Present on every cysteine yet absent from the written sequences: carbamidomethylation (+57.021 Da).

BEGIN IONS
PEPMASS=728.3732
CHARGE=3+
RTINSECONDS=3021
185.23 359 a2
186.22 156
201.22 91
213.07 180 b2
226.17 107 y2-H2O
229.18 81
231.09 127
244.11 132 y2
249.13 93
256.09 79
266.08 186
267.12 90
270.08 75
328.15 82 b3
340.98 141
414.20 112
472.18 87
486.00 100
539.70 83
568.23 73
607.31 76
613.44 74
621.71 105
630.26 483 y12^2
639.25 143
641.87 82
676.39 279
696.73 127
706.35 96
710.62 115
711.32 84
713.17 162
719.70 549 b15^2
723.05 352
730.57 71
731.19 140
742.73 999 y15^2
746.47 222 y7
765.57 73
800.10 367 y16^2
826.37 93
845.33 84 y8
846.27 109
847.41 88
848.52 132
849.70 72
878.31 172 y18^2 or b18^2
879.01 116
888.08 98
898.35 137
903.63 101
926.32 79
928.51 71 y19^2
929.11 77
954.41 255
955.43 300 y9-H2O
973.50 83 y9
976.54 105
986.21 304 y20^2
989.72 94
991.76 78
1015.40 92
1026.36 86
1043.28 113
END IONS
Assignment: VLDTGVDPGAPGMQVTTDGKPK [99%]
Modifications: none
Molecular formula: C93H155N25O33S
Intensity explained: 45%
Observed mass: 2182.098 Da
Specificity: one end was not made by the enzyme
Order not shown by the fragments: V1-L2, T4-V6, P8-A10, P11-M13, T16-K20, P21-K22

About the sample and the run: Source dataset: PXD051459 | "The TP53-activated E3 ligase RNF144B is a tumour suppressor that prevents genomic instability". In terms of species, the sample is from Mus musculus. Sample details: material: oncogene-expressing (E1A, HRas G12V) mouse embryonic fibroblasts; genotype: Rnf144b knockdown (shRNA); medium: DMEM with 10% FBS. Digest: trypsin. MS/MS on Orbitrap Eclipse, fragmentation by HCD. MS2 resolution: low (0.5 m/z tolerance).